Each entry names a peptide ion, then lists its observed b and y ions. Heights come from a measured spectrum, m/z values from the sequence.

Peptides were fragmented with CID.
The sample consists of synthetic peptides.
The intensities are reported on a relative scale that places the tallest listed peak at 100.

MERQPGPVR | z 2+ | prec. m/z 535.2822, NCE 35
1) 175.119	18 "y1"
2) 261.090	7 "b2"
3) 350.166	3 "b6(2+)"
4) 371.240	5 "y3"
5) 398.692	7 "b7(2+)"
6) 405.241	100 "y7(2+)"
7) 417.191	37 "b3"
8) 428.262	7 "y4"
9) 448.226	5 "b8(2+)"
10) 469.762	6 "y8(2+)"
11) 525.314	76 "y5"
12) 545.250	15 "b4"
13) 642.303	2 "b5"
14) 653.373	29 "y6"
15) 699.324	16 "b6"
16) 796.377	2 "b7"
17) 895.445	42 "b8"

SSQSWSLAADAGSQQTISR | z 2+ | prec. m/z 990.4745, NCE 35
1) 303.130	1 "b3"
2) 375.235	7 "y3"
3) 390.162	4 "b4"
4) 476.283	17 "y4"
5) 567.281	5 "y11(2+)"
6) 576.241	4 "b5"
7) 602.799	8 "y12(2+)"
8) 604.341	19 "y5"
9) 659.341	4 "y13(2+)"
10) 663.273	7 "b6"
11) 702.857	4 "y14(2+)"
12) 732.400	29 "y6"
13) 776.357	19 "b7"
14) 795.897	12 "y15(2+)"
15) 819.432	39 "y7"
16) 839.413	12 "y16(2+)"
17) 847.394	23 "b8"
18) 876.453	99 "y8"
19) 903.442	11 "y17(2+)"
20) 918.432	25 "b9"
21) 946.958	12 "y18(2+)"
22) 947.490	61 "y9"
23) 1033.458	24 "b10"
24) 1062.517	85 "y10"
25) 1104.496	24 "b11"
26) 1133.555	100 "y11"
27) 1161.517	19 "b12"
28) 1204.592	93 "y12"
29) 1248.549	12 "b13"
30) 1317.676	28 "y13"
31) 1376.608	9 "b14"
32) 1404.708	45 "y14"
33) 1504.666	12 "b15"
34) 1590.787	11 "y15"
35) 1605.714	7 "b16"
36) 1677.819	5 "y16"
37) 1718.798	25 "b17"
38) 1805.878	8 "y17"

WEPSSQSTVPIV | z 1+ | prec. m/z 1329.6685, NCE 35
1) 715.305	4 "b6"
2) 802.337	2 "b7"
3) 903.384	5 "b8"
4) 1002.453	100 "b9"
5) 1014.547	16 "y10"
6) 1212.589	10 "b11"

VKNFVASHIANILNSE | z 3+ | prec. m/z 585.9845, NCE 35
1) 228.171	2 "b2"
2) 235.092	10 "y2"
3) 349.135	6 "y3"
4) 442.243	3 "b8(2+)"
5) 462.219	4 "y4"
6) 498.785	4 "b9(2+)"
7) 534.303	6 "b10(2+)"
8) 591.325	2 "b11(2+)"
9) 634.336	3 "y12(2+)"
10) 647.867	26 "b12(2+)"
11) 689.346	1 "y6"
12) 704.409	49 "b13(2+)"
13) 761.430	100 "b14(2+)"
14) 804.946	51 "b15(2+)"
15) 883.478	2 "b8"
16) 1067.600	1 "b10"

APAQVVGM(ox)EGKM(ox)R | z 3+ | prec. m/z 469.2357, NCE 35
1) 169.097	11 "b2"
2) 240.134	5 "b3"
3) 254.139	5 "y4(2+)"
4) 368.193	5 "b4"
5) 392.178	4 "y6(2+)"
6) 420.689	16 "y7(2+)"
7) 450.249	5 "y3"
8) 507.271	4 "y4"
9) 519.757	46 "y9(2+)"
10) 542.776	2 "b11(2+)"
11) 566.330	4 "b6"
12) 583.786	34 "y10(2+)"
13) 619.305	100 "y11(2+)"
14) 636.313	5 "y5"
15) 667.831	16 "y12(2+)"

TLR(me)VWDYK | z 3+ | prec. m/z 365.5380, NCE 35
1) 147.113	2 "y1"
2) 193.132	2 "b3(2+)"
3) 213.105	2 "y3(2+)"
4) 215.139	17 "b2"
5) 242.666	4 "b4(2+)"
6) 306.145	4 "y4(2+)"
7) 310.176	37 "y2"
8) 335.705	22 "b5(2+)"
9) 355.679	6 "y5(2+)"
10) 385.256	8 "b3"
11) 393.219	29 "b6(2+)"
12) 425.203	35 "y3"
13) 440.737	83 "y6(2+)"
14) 474.751	2 "b7(2+)"
15) 484.324	10 "b4"
16) 497.279	100 "y7(2+)"
17) 611.282	8 "y4"

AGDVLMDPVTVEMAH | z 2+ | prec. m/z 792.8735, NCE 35
1) 244.093	4 "b3"
2) 343.161	10 "b4"
3) 358.154	4 "y3"
4) 442.221	2 "y8(2+)"
5) 456.245	25 "b5"
6) 487.197	11 "y4"
7) 565.254	1 "y10(2+)"
8) 586.265	9 "y5"
9) 587.286	35 "b6"
10) 621.797	3 "y11(2+)"
11) 671.331	5 "y12(2+)"
12) 687.313	15 "y6"
13) 702.313	45 "b7"
14) 728.844	5 "y13(2+)"
15) 757.355	1 "y14(2+)"
16) 883.434	94 "y8"
17) 898.434	11 "b9"
18) 998.461	100 "y9"
19) 999.482	46 "b10"
20) 1098.550	9 "b11"
21) 1129.502	93 "y10"
22) 1227.593	5 "b12"
23) 1242.586	39 "y11"
24) 1358.633	2 "b13"
25) 1429.670	4 "b14"

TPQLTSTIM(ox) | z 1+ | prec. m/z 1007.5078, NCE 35
1) 327.166	2 "b3"
2) 380.185	1 "y3"
3) 440.250	22 "b4"
4) 467.217	1 "y4"
5) 541.298	24 "b5"
6) 568.265	6 "y5"
7) 628.330	9 "b6"
8) 681.349	11 "y6"
9) 729.378	14 "b7"
10) 809.407	11 "y7"
11) 842.462	100 "b8"
12) 906.460	4 "y8"

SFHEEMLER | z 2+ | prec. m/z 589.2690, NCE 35
1) 175.119	1 "y1"
2) 304.162	2 "y2"
3) 372.167	7 "b3"
4) 417.246	3 "y3"
5) 472.219	100 "y7(2+)"
6) 501.209	5 "b4"
7) 502.213	1 "b8(2+)"
8) 545.753	3 "y8(2+)"
9) 548.286	6 "y4"
10) 630.252	3 "b5"
11) 677.329	14 "y5"
12) 761.292	2 "b6"
13) 806.371	28 "y6"
14) 874.376	2 "b7"
15) 943.430	7 "y7"
16) 1003.419	3 "b8"

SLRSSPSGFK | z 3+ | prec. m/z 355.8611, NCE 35
1) 147.113	7 "y1"
2) 179.116	2 "b3(2+)"
3) 201.123	12 "b2"
4) 222.632	3 "b4(2+)"
5) 266.148	63 "b5(2+)"
6) 268.147	100 "y5(2+)"
7) 294.181	2 "y2"
8) 311.663	2 "y6(2+)"
9) 314.674	23 "b6(2+)"
10) 351.203	5 "y3"
11) 357.224	4 "b3"
12) 386.701	2 "b8(2+)"
13) 433.230	33 "y8(2+)"
14) 438.235	26 "y4"
15) 444.257	4 "b4"
16) 460.235	9 "b9(2+)"
17) 489.772	3 "y9(2+)"
18) 531.289	66 "b5"
19) 535.287	37 "y5"

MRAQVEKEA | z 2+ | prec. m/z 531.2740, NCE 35
1) 219.098	2 "y2"
2) 288.149	2 "b2"
3) 347.193	7 "y3"
4) 387.703	1 "y7(2+)"
5) 422.229	5 "b7(2+)"
6) 476.235	4 "y4"
7) 487.245	100 "b4"
8) 575.304	2 "y5"
9) 586.313	17 "b5"
10) 715.356	44 "b6"
11) 774.399	2 "y7"
12) 843.451	32 "b7"

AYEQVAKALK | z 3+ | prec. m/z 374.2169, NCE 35
1) 235.108	13 "b2"
2) 379.250	2 "y7(2+)"
3) 443.771	100 "y8(2+)"
4) 525.303	32 "y9(2+)"
5) 530.366	1 "y5"

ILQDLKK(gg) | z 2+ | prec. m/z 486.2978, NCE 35
1) 227.175	57 "b2"
2) 261.156	17 "y1"
3) 309.184	3 "y4(2+)"
4) 355.234	41 "b3"
5) 356.224	33 "b6(2+)"
6) 373.214	31 "y5(2+)"
7) 389.251	24 "y2"
8) 429.756	100 "y6(2+)"
9) 470.261	37 "b4"
10) 502.335	32 "y3"
11) 583.345	19 "b5"
12) 617.362	49 "y4"
13) 711.440	13 "b6"
14) 745.420	38 "y5"
15) 858.504	19 "y6"